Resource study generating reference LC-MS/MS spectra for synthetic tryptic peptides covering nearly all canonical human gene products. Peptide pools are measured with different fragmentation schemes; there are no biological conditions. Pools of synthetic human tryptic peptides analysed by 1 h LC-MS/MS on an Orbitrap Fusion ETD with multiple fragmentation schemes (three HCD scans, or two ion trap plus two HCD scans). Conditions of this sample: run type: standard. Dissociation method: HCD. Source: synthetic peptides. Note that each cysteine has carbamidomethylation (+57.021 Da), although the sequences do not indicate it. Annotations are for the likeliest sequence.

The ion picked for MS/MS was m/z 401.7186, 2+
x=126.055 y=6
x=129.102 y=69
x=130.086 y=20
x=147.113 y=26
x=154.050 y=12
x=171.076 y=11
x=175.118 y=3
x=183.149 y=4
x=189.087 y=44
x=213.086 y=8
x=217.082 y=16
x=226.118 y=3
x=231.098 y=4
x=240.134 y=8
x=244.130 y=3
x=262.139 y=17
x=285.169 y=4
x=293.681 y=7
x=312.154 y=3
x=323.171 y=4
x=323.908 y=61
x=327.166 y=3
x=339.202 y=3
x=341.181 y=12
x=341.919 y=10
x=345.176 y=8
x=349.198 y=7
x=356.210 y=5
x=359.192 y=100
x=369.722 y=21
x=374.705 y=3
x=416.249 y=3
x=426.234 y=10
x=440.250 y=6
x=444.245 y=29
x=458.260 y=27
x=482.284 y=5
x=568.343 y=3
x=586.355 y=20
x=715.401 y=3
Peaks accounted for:
ion	m/z
y1 +K	147.113
y2 +D	262.139
y3 +P	359.192
y4 +V	458.260
y5 +K	586.355
y5^2+	293.681
y6 +E	715.401
b2 +SE	217.082
b3 +K	345.176
b4 +V	444.245
y1-18	129.102
y1-17	130.086
y2-18	244.130
y3-18	341.181
y4-18	440.250
y5-18	568.343
y5-17^2+	285.169
y6-18^2+	349.198
b3-18	327.166
b4-18	426.234
a2	189.087
a4	416.249
int. PD	213.086
int. VPD	312.154
Match: SEKVPDK [0.99]
PTMs: none
Monoisotopic mass: 801.4232 Da
Precursor error: -0.7 ppm
Intensity explained: 74%
Cleavages seen: 6 of 6